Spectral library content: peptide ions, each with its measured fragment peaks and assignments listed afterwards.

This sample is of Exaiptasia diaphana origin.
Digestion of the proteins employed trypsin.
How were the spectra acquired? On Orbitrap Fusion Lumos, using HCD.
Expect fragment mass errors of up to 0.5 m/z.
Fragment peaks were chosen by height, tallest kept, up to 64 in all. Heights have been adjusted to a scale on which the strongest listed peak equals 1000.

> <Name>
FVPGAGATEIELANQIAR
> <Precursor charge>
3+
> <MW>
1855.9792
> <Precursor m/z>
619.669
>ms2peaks
(120.10 371) "Imm-F"
(136.09 136)
(143.13 409)
(159.12 132)
(175.12 206) "y1"
(191.13 194)
(199.13 119)
(201.12 132)
(215.11 115)
(216.12 107)
(219.17 374) "a2"
(229.11 124) "b2-H2O or y2-NH3"
(240.15 106)
(246.14 110) "y2"
(247.13 117) "b2"
(354.20 101)
(416.18 210)
(434.13 173)
(448.43 118)
(502.06 177)
(503.36 112)
(529.21 142) "b6"
(534.38 201)
(540.35 120)
(579.22 679) "y10 2+"
(580.26 180)
(584.22 292) "y5-NH3 or b12-H2O 2+"
(585.24 158)
(588.29 111)
(601.25 335) "y5"
(602.26 219)
(610.44 105)
(611.31 108)
(614.34 110)
(672.30 333) "y6"
(673.27 120) "y6 isotope"
(685.27 156)
(686.29 104)
(692.36 1000)
(693.33 292)
(697.29 139)
(756.35 196)
(757.28 134)
(785.34 216) "y7"
(786.33 145)
(797.10 109)
(805.53 431)
(806.44 326)
(826.30 230)
(827.29 125)
(869.37 128)
(895.40 150)
(896.40 186) "y8-H2O"
(906.36 201)
(914.39 231) "y8"
(915.41 113) "y8 isotope"
(965.33 167)
(969.42 136)
(970.38 318)
(971.40 181)
(1020.42 270)
(1021.42 106)
(1067.45 398)
(1068.44 243)
//
Assignment confidence: high, 99%

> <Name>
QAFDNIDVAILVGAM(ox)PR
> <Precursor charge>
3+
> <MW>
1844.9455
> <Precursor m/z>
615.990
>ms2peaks
(120.09 962) "Imm-F"
(129.08 540)
(136.07 424)
(143.09 367)
(157.03 337) "y1-H2O"
(159.04 411)
(175.09 395) "y1"
(183.08 452)
(185.08 466)
(199.02 441)
(200.09 983) "b2"
(201.08 875)
(215.11 443)
(219.16 381)
(229.10 424)
(242.17 471)
(243.13 555)
(244.07 314)
(245.04 476)
(286.07 339)
(288.11 313)
(311.17 482)
(312.12 430)
(356.07 370)
(357.11 363)
(358.09 323)
(450.93 363)
(452.29 333) "b8 2+"
(483.21 460)
(484.15 405)
(487.99 491)
(490.30 364) "y4"
(502.16 354)
(547.17 1000) "y5"
(567.46 418)
(582.31 530)
(591.28 355)
(598.14 573)
(629.25 353)
(646.24 806) "y6"
(662.26 729)
(672.26 507)
(690.32 458)
(759.30 733) "y7"
(760.29 702)
(761.31 504)
(788.25 383)
(802.36 367)
(804.19 470) "b7"
(848.32 350)
(856.37 358)
(857.39 313)
(872.40 400) "y8"
(873.39 758)
(874.38 941)
(875.31 618)
(900.39 567)
(901.42 457)
(902.36 373)
(946.39 330)
(974.29 367) "b9"
(985.46 506)
(988.44 466)
(1002.49 529)
//
Assignment confidence: high, 98%

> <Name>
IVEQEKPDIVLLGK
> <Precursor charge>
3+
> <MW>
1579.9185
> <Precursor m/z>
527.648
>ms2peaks
(120.17 534)
(129.19 738) "y1-H2O"
(130.16 229)
(136.10 185)
(141.09 291)
(143.14 185)
(147.14 222) "y1"
(159.08 186) "y3 2+"
(175.16 176)
(185.20 1000) "a2"
(186.17 214)
(187.13 403)
(201.16 559)
(204.21 442) "y2"
(213.15 407) "b2"
(215.17 217)
(216.15 450)
(217.13 164)
(229.16 166)
(240.10 306)
(244.15 475)
(258.08 225)
(286.14 175)
(317.20 227) "y3"
(369.18 152)
(430.26 228) "y4"
(462.25 176)
(463.25 147)
(470.30 145) "b4 or b8 2+"
(487.30 170)
(509.26 172)
(510.24 229)
(518.33 261)
(519.37 198)
(555.31 235)
(562.27 144)
(588.31 213)
(611.56 486)
(612.43 154)
(620.34 153) "y11 2+"
(662.31 214)
(663.32 271)
(664.33 155)
(667.47 160)
(675.65 337)
(676.41 431)
(684.82 443) "y12 2+"
(685.58 597)
(727.38 190) "b6"
(734.56 660) "y13 2+"
(735.53 198)
(761.28 162)
(783.28 161)
(809.32 255)
(810.30 903)
(811.33 311)
(825.27 302)
(826.28 165)
(835.30 192)
(840.38 261)
(854.40 551) "y8"
(855.39 296) "y8 isotope"
(906.29 262)
(1071.46 196)
//
Assignment confidence: high, 99%

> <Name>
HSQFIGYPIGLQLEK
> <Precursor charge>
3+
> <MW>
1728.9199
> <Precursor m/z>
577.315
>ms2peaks
(120.13 278) "Imm-F"
(129.14 355)
(130.11 163)
(136.06 1000) "Imm-Y"
(143.18 415)
(147.10 191) "y1"
(157.12 269)
(159.05 115)
(173.11 155)
(183.15 297)
(185.17 231)
(199.11 153)
(200.13 150)
(201.14 159)
(218.17 124)
(227.13 129)
(244.17 139)
(268.18 152)
(290.13 108)
(299.15 112)
(335.43 115)
(353.15 145) "b3"
(355.08 130)
(389.16 108) "y3"
(449.52 683) "y8 2+"
(472.25 109)
(500.15 292) "b4"
(517.25 116) "y4"
(533.27 129)
(559.20 128) "y10 2+"
(560.16 183)
(569.13 136)
(573.25 128)
(613.26 124) "b5"
(630.35 132) "y5"
(641.37 286)
(642.23 156)
(652.34 158)
(670.27 631) "b6"
(671.24 318)
(673.39 541)
(674.30 214)
(687.33 578) "y6"
(688.35 257) "y6 isotope"
(701.30 122)
(720.20 108)
(723.04 125)
(752.39 133)
(758.52 122)
(759.45 119)
(773.43 200)
(800.42 229) "y7"
(801.42 134) "y7 isotope"
(805.29 159)
(806.31 113)
(814.27 153)
(815.32 140)
(833.25 332) "b7"
(834.26 183) "b7 isotope"
(835.25 114)
(836.34 124)
(870.19 111)
(897.42 577) "y8"
(898.40 364) "y8 isotope"
//
Assignment confidence: high, 99%

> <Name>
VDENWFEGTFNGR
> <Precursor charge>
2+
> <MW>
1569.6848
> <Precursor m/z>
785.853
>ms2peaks
(120.09 315) "Imm-F"
(129.11 287)
(130.03 165)
(133.06 207)
(136.03 174)
(143.08 519)
(147.10 162)
(159.03 258) "Imm-W"
(169.07 146)
(175.07 191) "y1"
(183.10 124)
(185.09 131)
(187.07 242) "a2"
(199.08 138)
(200.10 167)
(201.05 146)
(215.13 286) "b2"
(216.10 128)
(226.13 156)
(232.13 126) "y2"
(244.10 260)
(258.11 326)
(258.97 122)
(286.10 169)
(344.07 145) "b3"
(359.05 211)
(400.18 137)
(412.12 124)
(458.14 142) "b4"
(493.22 163) "y4"
(548.38 129)
(581.25 128)
(594.25 140) "y5"
(599.17 177)
(616.21 150) "a5"
(627.17 125) "b5-NH3"
(644.27 174) "b5"
(651.27 594) "y6"
(652.26 267) "y6 isotope"
(653.27 133)
(709.19 197)
(709.97 283)
(740.22 184)
(762.33 165) "y7-H2O"
(768.29 189)
(769.30 135)
(777.48 249)
(780.32 677) "y7"
(781.28 259) "y7 isotope"
(791.24 135) "b6"
(829.92 123)
(865.42 150)
(925.44 232)
(926.32 248)
(927.35 1000) "y8"
(928.35 615) "y8 isotope"
(929.24 213)
(930.12 244)
(986.52 177)
(1050.78 158)
(1094.42 230)
(1095.05 198)
(1113.35 341) "y9"
(1114.39 257) "y9 isotope"
//
Assignment confidence: high, 99%